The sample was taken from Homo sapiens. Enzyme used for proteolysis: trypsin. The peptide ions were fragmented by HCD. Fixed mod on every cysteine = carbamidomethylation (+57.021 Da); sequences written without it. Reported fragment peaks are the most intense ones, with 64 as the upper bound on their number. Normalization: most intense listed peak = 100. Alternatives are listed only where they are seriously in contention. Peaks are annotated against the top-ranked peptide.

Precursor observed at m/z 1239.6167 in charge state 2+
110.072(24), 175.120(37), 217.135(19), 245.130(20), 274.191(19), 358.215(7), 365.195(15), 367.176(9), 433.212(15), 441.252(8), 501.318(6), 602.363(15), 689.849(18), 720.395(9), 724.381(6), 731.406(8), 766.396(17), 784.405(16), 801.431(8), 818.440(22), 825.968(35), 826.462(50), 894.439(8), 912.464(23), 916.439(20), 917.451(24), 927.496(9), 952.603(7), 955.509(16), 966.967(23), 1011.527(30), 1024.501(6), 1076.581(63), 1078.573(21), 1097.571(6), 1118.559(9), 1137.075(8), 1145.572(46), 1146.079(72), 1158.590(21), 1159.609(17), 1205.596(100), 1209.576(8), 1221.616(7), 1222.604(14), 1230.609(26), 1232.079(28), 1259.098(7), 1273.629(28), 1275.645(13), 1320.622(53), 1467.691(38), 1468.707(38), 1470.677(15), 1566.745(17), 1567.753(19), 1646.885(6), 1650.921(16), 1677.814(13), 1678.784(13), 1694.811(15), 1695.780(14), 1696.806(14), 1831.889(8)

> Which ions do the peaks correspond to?
1205.60: y(10)+, 1146.08: y(19)++ isotope, 1320.62: y(11)+, 1145.57: y(19)++, 1468.71: y(12)+ isotope, 1467.69: y(12)+, 175.12: y(1)+, 1011.53: b(9)+, 1273.63: b(11)+, 1230.61: precursor-H2O++, 110.07: immonium H, 966.97: y(16)++, 912.46: b(8)+, 818.44: y(7)+, 1158.59: b(10)+, 916.44: y(15)++, 245.13: internal PF, 1567.75: y(13)+ isotope, 274.19: y(2)+, 217.14: internal PF-CO, 1566.75: y(13)+, 766.40: b(7)-H2O+, 955.51: y(8)+, 784.41: b(7)+, 602.36: y(5)+, 1694.81: y(14)+, 365.20: internal HQV, 433.21: b(4)+, 1677.81: y(14)-NH3+, 367.18: internal THQ, 1118.56: y(9)+, 1137.08: y(19)-NH3++, 731.41: y(6)+, 894.44: b(8)-H2O+, 1831.89: y(15)+, 358.22: internal PFL, 724.38: internal PFLTHQ, 501.32: y(4)+

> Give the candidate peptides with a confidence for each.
{"TSPFLTHQVFN[+0.9840]SYHSETNIVR": "high"}

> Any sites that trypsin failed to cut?
The peptide contains none.

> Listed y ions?
y1, y2, y4, y5, y6, y7, y8, y9, y10, y11, y12, y13, y14, y15, y16 and y19.